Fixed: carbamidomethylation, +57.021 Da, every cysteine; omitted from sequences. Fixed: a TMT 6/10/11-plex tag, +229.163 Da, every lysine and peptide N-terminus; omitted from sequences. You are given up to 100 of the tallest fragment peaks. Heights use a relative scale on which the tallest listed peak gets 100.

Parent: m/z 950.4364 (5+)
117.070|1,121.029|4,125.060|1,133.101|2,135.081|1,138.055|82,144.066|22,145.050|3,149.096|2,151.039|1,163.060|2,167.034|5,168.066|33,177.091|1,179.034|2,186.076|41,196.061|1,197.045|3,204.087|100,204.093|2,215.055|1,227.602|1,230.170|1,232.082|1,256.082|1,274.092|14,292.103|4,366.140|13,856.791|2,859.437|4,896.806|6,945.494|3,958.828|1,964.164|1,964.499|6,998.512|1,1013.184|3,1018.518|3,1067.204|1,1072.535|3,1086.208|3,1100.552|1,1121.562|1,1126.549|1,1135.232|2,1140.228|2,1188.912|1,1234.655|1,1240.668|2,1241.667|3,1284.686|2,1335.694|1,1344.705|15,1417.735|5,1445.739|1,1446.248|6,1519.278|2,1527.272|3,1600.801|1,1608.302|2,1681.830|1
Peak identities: none made
Ranked matches: unknown

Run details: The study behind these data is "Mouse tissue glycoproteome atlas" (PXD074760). Origin (species): Mus musculus. The sample: strain: C57BL/6N; material: small intestine; extract: glycopeptide enriched (ZIC-HILIC); sex: 5 male and 5 female mice plus pooled reference in one TMT set. The peptides result from digestion with trypsin. Setup: Orbitrap Exploris 240, HCD.